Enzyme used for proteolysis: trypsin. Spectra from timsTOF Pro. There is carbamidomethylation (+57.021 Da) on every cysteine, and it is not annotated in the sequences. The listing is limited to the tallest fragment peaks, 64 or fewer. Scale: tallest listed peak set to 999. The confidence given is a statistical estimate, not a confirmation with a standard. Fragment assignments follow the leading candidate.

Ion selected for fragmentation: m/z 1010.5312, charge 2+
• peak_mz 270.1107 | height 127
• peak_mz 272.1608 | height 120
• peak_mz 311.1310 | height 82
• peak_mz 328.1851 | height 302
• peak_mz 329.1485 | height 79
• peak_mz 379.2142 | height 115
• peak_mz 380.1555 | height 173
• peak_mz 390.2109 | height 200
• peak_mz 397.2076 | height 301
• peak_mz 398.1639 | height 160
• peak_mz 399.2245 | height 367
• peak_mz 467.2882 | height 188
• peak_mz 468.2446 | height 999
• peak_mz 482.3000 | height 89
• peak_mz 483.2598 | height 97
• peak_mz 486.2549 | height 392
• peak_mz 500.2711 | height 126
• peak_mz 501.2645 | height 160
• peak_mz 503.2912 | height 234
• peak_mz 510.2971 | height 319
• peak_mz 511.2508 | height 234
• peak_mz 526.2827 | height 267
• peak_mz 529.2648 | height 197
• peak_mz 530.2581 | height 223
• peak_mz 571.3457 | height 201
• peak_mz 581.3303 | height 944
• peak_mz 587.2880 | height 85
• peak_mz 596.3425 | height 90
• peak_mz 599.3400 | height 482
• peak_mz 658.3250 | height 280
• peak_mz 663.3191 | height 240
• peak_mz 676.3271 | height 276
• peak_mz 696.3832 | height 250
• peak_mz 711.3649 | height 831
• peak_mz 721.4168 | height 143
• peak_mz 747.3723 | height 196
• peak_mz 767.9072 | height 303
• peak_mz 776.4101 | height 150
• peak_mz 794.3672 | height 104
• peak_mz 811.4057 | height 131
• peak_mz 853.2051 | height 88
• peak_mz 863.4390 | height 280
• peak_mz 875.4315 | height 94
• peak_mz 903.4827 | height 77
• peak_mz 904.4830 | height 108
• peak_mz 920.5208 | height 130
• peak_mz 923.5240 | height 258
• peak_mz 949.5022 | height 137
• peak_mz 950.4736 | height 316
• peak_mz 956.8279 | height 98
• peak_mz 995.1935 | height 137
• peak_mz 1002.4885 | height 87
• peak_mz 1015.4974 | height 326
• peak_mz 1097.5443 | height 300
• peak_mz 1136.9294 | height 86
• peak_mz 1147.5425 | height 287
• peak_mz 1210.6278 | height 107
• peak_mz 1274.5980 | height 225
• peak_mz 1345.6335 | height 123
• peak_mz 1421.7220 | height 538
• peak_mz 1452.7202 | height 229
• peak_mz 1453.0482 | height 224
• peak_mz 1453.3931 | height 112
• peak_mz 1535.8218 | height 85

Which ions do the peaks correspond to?
272.1608 -> int LAS, 328.1851 -> b3, 390.2109 -> y3, 399.2245 -> b4, 468.2446 -> b5-H2O, 486.2549 -> b5, 503.2912 -> y4, 571.3457 -> a6, 581.3303 -> b6-H2O, 599.3400 -> b6, 663.3191 -> y5, 711.3649 -> y12²⁺, 767.9072 -> y13²⁺, 776.4101 -> y6, 863.4390 -> y7, 903.4827 -> y16²⁺, 923.5240 -> b9, 950.4736 -> y8, 1097.5443 -> y9, 1210.6278 -> y10, 1421.7220 -> y12

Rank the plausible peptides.
DVLASLPNIFSSLCLNTR
Assignment confidence: almost certain, 99%
Probably co-isolated: EQASLFAQMGFDGLFFGR, charge 2, m/z 1010.99; its peaks: 329.1485 -> b3, 529.2648 -> b5, 676.3271 -> b6, 696.3832 -> y6, 747.3723 -> b7, 811.4057 -> y7, 875.4315 -> b8, 1015.4974 -> y9, 1274.5980 -> y11, 1345.6335 -> y12